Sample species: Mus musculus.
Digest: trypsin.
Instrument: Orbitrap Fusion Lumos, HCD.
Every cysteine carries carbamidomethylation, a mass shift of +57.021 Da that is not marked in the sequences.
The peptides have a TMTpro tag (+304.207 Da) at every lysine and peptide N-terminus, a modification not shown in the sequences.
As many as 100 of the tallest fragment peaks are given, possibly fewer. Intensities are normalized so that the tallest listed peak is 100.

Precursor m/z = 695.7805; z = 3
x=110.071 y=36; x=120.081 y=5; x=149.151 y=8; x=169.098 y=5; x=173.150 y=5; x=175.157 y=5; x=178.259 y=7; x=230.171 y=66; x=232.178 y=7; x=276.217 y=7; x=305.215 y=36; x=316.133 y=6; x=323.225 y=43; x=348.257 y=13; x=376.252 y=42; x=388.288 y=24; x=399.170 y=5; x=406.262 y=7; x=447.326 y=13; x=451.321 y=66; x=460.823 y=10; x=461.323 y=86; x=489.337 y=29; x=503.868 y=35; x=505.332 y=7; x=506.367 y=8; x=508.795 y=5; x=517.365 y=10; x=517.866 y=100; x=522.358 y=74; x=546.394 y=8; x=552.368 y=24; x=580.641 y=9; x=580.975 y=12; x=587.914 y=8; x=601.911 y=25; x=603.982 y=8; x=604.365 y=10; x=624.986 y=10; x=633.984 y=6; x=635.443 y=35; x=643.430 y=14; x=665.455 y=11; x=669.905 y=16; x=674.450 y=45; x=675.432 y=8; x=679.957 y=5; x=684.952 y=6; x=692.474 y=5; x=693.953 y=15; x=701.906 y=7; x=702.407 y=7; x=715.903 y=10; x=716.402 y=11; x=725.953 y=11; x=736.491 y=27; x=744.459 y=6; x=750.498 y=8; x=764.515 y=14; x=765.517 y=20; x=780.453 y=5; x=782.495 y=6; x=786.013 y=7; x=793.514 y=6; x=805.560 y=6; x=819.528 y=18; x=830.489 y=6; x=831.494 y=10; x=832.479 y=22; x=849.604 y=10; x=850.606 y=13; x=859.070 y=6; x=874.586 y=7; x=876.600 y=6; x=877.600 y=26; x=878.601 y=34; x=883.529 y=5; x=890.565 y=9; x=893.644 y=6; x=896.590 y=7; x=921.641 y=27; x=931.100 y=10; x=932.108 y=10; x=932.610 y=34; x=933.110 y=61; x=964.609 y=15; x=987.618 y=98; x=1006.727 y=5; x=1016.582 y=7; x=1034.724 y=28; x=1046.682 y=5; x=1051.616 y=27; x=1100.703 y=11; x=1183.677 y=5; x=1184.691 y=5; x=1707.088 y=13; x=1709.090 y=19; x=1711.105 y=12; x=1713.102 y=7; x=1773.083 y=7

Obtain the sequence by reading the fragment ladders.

The precursor ion at m/z 695.7805 carries charge 3+, so its neutral mass is 2084.320 Da.

We read the y series from the C-terminus, starting from water plus a proton (19.018):
y1 451.321: +432.303 = K(+304.21)
y2 522.358: +71.037 = A
y3 635.443: +113.085 = L/I
y4 736.491: +101.048 = T
y5 883.529: +147.038 = M(+15.99)
y7 1051.616: +168.087 = maybe A + P; order not shown
Spacing between the final y ion and MH+: 1033.71 = residues not identified by this step

b series (read from the N-terminus; start 1.007, a proton):
b1 376.252: +375.245 = A with the terminal +304.21
b2 489.337: +113.085 = L/I
b3 921.641: +432.304 = K(+304.21)
b4 1034.724: +113.083 = L/I

These singly charged ions give only part of the sequence: ALKL<168.087>M(ox)TLAK. I and L are not distinguished.

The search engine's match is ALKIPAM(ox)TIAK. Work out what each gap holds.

PA accounts for the 168.087 gap (calc. 168.090).
Whole peptide: calculated 2084.321 Da, measured 2084.320.

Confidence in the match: 0.99
Fragment annotation:
m/z 451.321: y1
m/z 522.358: y2
m/z 635.443: y3
m/z 736.491: y4
m/z 883.529: y5
m/z 1051.616: y7
m/z 376.252: b1
m/z 489.337: b2
m/z 921.641: b3
m/z 461.323: b3^2
m/z 1034.724: b4
m/z 517.866: b4^2
m/z 601.911: b6^2
m/z 675.432: b7^2
m/z 725.953: b8^2
m/z 782.495: b9^2
m/z 505.332: y2-NH3
m/z 819.528: y5-CH4SO
m/z 890.565: y6-CH4SO
m/z 987.618: y7-CH4SO
m/z 1100.703: y8-CH4SO
m/z 348.257: a1
m/z 893.644: a3
m/z 1006.727: a4
m/z 674.450: precursor-CH4SO^3
m/z 316.133: internal PAM(ox)
m/z 305.215: intact tag